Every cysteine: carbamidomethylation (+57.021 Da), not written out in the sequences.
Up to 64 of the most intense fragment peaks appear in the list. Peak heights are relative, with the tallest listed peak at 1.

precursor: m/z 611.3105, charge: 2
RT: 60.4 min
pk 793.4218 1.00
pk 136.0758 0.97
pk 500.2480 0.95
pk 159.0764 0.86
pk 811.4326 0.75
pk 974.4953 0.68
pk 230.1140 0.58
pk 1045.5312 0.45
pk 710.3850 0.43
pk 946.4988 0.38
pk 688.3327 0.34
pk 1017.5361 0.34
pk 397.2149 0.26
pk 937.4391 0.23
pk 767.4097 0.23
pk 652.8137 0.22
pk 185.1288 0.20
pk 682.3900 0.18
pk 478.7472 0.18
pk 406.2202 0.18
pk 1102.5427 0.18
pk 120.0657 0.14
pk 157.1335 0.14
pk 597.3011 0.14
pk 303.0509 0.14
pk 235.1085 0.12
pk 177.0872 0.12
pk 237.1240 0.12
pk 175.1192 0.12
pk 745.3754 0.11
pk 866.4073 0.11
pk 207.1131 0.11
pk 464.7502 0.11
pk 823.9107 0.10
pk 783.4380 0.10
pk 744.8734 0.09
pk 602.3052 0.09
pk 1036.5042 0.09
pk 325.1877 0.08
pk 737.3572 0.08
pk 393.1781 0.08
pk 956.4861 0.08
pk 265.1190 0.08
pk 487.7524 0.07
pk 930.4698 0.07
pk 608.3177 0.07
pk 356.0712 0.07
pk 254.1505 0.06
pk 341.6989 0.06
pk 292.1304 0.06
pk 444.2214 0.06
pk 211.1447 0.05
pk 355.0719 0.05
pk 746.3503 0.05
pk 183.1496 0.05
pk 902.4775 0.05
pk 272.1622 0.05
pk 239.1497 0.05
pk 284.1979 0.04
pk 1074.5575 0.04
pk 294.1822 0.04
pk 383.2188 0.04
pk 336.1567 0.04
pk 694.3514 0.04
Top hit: VREDPLTYAGT, probability 99%
Modified residues: none
Elemental formula: C53H84N14O19
Theoretical neutral mass: 1220.6037 Da
Error: +2.2 ppm
Intensity explained: 74%
Bonds covered: 7 of 10
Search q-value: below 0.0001
Protein match: Aldo-keto reductase Rv2971 (Rv2971, P9WQA5)
Taxon: Mycobacterium tuberculosis
Neutral mass: 1220.606 Da
Residues the ladder does not order: V1-D4
Interpreted peaks:
pk 793.4218 1.00 b_7-H2O
pk 136.0758 0.97 Y immonium
pk 500.2480 0.95 b_4
pk 159.0764 0.86 y_2-H2O
pk 811.4326 0.75 b_7
pk 974.4953 0.68 b_8
pk 230.1140 0.58 y_3-H2O
pk 1045.5312 0.45 b_9
pk 710.3850 0.43 b_6
pk 946.4988 0.38 a_8
pk 688.3327 0.34 ?
pk 1017.5361 0.34 a_9
pk 397.2149 0.26 b_7-H2O++
pk 937.4391 0.23 ?
pk 767.4097 0.23 ?
pk 652.8137 0.22 ?
pk 185.1288 0.20 ?
pk 682.3900 0.18 a_6
pk 478.7472 0.18 b_8-H2O++
pk 406.2202 0.18 b_7++
pk 1102.5427 0.18 ?
pk 120.0657 0.14 y_1
pk 157.1335 0.14 ?
pk 597.3011 0.14 b_5
pk 303.0509 0.14 ?
pk 235.1085 0.12 int. YA
pk 177.0872 0.12 y_2
pk 237.1240 0.12 int. TY-CO
pk 175.1192 0.12 ?
pk 745.3754 0.11 ?
pk 866.4073 0.11 ?
pk 207.1131 0.11 int. YA-CO
pk 464.7502 0.11 ?
pk 823.9107 0.10 ?
pk 783.4380 0.10 a_7
pk 744.8734 0.09 ?
pk 602.3052 0.09 p-H2O++
pk 1036.5042 0.09 ?
pk 325.1877 0.08 ?
pk 737.3572 0.08 ?
pk 393.1781 0.08 y_4-H2O
pk 956.4861 0.08 b_8-H2O
pk 265.1190 0.08 int. TY
pk 487.7524 0.07 b_8++
pk 930.4698 0.07 ?
pk 608.3177 0.07 ?
pk 356.0712 0.07 ?
pk 254.1505 0.06 ?
pk 341.6989 0.06 ?
pk 292.1304 0.06 int. YAG
pk 444.2214 0.06 ?
pk 211.1447 0.05 int. PL
pk 355.0719 0.05 ?
pk 746.3503 0.05 ?
pk 183.1496 0.05 int. PL-CO
pk 902.4775 0.05 ?
pk 272.1622 0.05 ?
pk 239.1497 0.05 b_2-NH3
pk 284.1979 0.04 ?
pk 1074.5575 0.04 ?
pk 294.1822 0.04 ?
pk 383.2188 0.04 ?
pk 336.1567 0.04 int. TYA
pk 694.3514 0.04 ?
Probably mixed in: IAVAEETAFNR (2+, m/z 610.82): y_1 175.1192, b_2 185.1288, b_3 284.1979, y_5 608.3177, y_6 737.3572, y_7 866.4073, y_8 937.4391, y_9 1036.5042

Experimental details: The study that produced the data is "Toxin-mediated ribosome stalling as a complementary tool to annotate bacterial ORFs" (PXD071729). Organism(s): Mycobacterium tuberculosis H37Rv. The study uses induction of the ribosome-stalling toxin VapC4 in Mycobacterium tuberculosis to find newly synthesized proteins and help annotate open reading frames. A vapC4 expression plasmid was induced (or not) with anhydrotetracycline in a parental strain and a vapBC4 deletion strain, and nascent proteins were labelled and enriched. The protein sample was treated with trypsin for digestion. Instrument: Orbitrap Eclipse.